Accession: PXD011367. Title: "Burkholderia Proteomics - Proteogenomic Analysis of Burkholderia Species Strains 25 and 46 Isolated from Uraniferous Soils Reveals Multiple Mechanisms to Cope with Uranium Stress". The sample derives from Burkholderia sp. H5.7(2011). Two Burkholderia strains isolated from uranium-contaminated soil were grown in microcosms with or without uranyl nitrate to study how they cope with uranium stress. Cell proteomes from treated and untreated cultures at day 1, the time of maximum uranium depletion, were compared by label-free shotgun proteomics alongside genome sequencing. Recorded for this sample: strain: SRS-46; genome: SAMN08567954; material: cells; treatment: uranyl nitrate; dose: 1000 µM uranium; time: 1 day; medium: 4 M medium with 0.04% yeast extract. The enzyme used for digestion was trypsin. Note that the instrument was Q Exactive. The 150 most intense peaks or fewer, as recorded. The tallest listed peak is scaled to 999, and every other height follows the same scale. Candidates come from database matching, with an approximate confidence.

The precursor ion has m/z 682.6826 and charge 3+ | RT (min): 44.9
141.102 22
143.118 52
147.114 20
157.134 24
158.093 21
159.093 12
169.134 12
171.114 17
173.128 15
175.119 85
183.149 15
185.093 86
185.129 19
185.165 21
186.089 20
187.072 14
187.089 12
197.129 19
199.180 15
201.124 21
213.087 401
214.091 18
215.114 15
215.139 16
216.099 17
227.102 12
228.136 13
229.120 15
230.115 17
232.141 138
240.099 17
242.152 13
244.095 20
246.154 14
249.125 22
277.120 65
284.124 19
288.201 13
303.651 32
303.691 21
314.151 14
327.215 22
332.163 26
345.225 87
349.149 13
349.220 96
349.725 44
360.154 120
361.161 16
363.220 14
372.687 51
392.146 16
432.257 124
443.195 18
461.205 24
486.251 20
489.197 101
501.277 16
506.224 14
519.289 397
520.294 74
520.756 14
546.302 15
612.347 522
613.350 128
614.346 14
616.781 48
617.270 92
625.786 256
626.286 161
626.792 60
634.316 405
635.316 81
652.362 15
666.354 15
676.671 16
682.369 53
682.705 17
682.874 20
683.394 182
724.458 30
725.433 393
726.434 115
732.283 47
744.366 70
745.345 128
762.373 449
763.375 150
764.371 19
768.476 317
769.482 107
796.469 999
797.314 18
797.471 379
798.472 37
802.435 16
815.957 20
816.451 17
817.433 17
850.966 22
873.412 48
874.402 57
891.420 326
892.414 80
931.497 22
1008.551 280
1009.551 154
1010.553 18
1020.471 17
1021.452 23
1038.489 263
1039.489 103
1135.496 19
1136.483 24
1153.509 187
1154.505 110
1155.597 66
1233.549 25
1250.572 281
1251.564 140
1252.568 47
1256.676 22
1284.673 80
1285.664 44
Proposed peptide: GLRLGDIAPDFEQDSSLGR
Conf.: 99%
PTMs: none
Precursor error: +4.0 ppm
Cleavages seen: 15 of 18
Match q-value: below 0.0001
Marked peaks: 796.469 b8, 612.347 b6, 762.373 y7, 634.316 y6, 213.087 internal-PD, 519.289 y5, 725.433 b7, 797.471 b8+i, 891.420 y8, 768.476 a8, 1250.572 y11, 1008.551 b10, 1038.489 y9, 625.786 y11²⁺, 1153.509 y10, 626.286 y11²⁺+i, 1009.551 b10+i, 763.375 y7+i, 232.141 y2, 613.350 b6+i, 745.345 y7-NH3, 432.257 y4, 360.154 internal-PDF, 726.434 b7+i, 1154.505 y10+i, 769.482 a8+i, 1039.489 y9+i, 489.197 internal-PDFE, 617.270 y11-NH3²⁺, 345.225 y3, 185.093 internal-PD-CO, 175.119 y1, 635.316 y6+i, 1284.673 b12, 520.294 y5+i, 744.366 y7-H2O, 277.120 internal-FE, 626.792 y11²⁺+2i, 874.402 y8-NH3, 143.118 a2, 372.687 y7-H2O²⁺, 873.412 y8-H2O, 616.781 y11-H2O²⁺, 732.283 internal-PDFEQD, 798.472 b8+2i, 1233.549 y11-NH3, 1136.483 y10-NH3, 157.134 internal-IA-CO, 1021.452 y9-NH3, 249.125 internal-FE-CO, 327.215 b3, 201.124 internal-SL, 158.093 y1-NH3, 244.095 internal-QD, 185.129 internal-IA, 1135.496 y10-H2O, 764.371 y7+2i, 284.124 internal-APD, 1010.553 b10+2i, 214.091 internal-PD+i, 1020.471 y9-H2O, 216.099 internal-QD-CO, 171.114 b2, 361.161 internal-PDF+i, 676.671 prec-H2O³⁺, 501.277 y5-H2O, 392.146 internal-DFE, 173.128 internal-SL-CO, 229.120 internal-DI, 215.114 y2-NH3, 363.220 b7²⁺